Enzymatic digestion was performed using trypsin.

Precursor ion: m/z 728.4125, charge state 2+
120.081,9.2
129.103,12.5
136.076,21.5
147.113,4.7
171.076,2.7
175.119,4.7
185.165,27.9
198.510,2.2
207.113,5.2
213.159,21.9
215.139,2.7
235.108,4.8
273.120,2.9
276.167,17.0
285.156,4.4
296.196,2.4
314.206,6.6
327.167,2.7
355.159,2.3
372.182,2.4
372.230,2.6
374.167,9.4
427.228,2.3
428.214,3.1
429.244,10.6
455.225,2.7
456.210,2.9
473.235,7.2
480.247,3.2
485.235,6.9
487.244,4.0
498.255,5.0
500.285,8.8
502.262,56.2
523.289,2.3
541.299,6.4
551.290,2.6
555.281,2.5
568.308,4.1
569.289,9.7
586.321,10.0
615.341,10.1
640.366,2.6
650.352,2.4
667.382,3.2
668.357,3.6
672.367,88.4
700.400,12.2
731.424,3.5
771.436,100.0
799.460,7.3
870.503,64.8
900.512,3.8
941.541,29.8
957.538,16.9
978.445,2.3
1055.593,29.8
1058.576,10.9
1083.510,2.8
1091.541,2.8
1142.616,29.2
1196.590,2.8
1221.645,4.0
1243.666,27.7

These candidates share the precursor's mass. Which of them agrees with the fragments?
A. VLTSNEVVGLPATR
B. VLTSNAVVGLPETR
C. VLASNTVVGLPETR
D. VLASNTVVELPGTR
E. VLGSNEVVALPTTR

VLTSNAVVGLPETR, labeled B. Matched b and y ions stand at 8 for A, 14 for B, 10 for C, 8 for D and 4 for E.

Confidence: 99%
Fragment matches: 175.119 (y(1)), 185.165 (a(2)), 213.159 (b(2)), 215.139 (int. LT), 273.120 (int. SNA), 276.167 (y(2)), 285.156 (int. NAV), 296.196 (b(3)-H2O), 314.206 (b(3)), 374.167 (int. TSNA), 485.235 (y(4)-NH3), 498.255 (b(5)-NH3), 502.262 (y(4)), 568.308 (b(6)-H2O), 569.289 (b(6)-NH3), 586.321 (b(6)), 615.341 (y(5)), 667.382 (b(7)-H2O), 668.357 (b(7)-NH3), 672.367 (y(6)), 771.436 (y(7)), 870.503 (y(8)), 941.541 (y(9)), 1055.593 (y(10)), 1142.616 (y(11)), 1243.666 (y(12))
Another precursor seems to contribute: FSYTGTVSLAGPAGK [z=2] - 147.113 (y(1)), 235.108 (b(2)), 429.244 (y(5)), 500.285 (y(6)), 700.400 (y(8)), 900.512 (y(10)), 957.538 (y(11)), 1221.645 (y(13))